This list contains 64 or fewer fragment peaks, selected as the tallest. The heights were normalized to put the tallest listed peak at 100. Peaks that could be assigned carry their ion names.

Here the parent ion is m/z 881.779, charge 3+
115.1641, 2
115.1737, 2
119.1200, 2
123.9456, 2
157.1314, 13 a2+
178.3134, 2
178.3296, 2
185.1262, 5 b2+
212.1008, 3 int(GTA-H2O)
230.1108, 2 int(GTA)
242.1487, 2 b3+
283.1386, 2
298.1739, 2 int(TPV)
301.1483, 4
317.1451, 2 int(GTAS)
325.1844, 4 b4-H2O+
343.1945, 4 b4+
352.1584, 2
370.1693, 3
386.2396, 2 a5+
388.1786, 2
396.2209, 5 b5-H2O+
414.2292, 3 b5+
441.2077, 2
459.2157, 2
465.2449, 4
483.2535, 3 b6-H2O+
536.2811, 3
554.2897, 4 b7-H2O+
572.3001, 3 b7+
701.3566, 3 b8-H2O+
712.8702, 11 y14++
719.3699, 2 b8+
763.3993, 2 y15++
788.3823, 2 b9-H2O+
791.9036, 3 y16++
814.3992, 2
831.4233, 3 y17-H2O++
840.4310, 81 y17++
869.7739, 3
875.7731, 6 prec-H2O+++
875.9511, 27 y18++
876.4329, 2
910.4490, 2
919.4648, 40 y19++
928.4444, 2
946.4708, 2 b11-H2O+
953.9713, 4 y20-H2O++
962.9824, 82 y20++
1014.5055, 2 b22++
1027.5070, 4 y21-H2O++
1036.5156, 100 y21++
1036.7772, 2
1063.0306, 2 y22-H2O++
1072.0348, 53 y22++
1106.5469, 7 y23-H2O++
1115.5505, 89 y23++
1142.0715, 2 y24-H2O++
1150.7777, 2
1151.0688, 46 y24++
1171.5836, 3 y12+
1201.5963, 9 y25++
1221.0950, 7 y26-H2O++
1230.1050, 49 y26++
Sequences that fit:
1. AIGTASAFSSAPGTPRPGSAWGSTPVGR	confident
Modifications: none; Molecular formula: C115H179N35O37; Monoisotopic mass: 2642.3201 Da; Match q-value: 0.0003; Residues the ladder does not order: A1-I2, P15-R16, P17-G22, S23-R28

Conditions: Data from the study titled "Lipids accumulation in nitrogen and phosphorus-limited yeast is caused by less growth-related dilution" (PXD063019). Organisms in this study: Yarrowia lipolytica and Rhodotorula toruloides. Recorded for this sample: strain: IFO0880; material: cells; method: label-free data-dependent acquisition, Orbitrap Fusion Lumos. Cleavage enzyme: trypsin. Fragmentation mode: HCD.